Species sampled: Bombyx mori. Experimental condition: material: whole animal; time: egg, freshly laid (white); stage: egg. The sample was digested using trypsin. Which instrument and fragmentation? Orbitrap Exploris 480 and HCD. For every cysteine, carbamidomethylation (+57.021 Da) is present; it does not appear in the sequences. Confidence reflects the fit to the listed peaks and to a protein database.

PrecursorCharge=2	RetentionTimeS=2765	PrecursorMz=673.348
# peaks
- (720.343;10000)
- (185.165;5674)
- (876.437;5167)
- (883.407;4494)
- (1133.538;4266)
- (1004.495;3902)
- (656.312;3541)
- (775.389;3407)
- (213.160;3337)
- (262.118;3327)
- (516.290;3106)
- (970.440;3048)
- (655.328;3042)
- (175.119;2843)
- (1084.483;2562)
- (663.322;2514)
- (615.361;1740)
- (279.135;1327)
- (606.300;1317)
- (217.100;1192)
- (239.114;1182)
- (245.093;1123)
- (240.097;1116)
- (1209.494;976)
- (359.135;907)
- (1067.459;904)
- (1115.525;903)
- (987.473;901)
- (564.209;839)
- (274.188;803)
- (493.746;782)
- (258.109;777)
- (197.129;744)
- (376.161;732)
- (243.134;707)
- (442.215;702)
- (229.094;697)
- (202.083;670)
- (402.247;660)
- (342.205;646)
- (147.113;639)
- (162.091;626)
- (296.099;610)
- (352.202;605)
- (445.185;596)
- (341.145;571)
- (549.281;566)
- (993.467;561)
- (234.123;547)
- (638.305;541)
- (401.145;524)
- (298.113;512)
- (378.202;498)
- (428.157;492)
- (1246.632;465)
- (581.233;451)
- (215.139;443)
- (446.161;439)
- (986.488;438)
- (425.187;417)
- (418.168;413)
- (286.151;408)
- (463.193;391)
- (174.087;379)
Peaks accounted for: 175.119 (y1) | 185.165 (a2) | 213.160 (b2) | 274.188 (y2) | 342.205 (b3) | 402.247 (y3) | 493.746 (y8-H2O²⁺) | 516.290 (y4) | 615.361 (y5) | 775.389 (y6) | 876.437 (y7) | 986.488 (y8-H2O) | 987.473 (y8-NH3) | 1004.495 (y8) | 1115.525 (y9-H2O) | 1133.538 (y9) | 1246.632 (y10)
Candidate: VLEQTCVNQVR
Est. probability: 99%
Alternative assignments: none
Mods: only the fixed ones
Molecular formula: C55H96N18O19S
Bond coverage: 10 of 10
Protein's organism: Bombyx mori
Observed mass: 1344.681 Da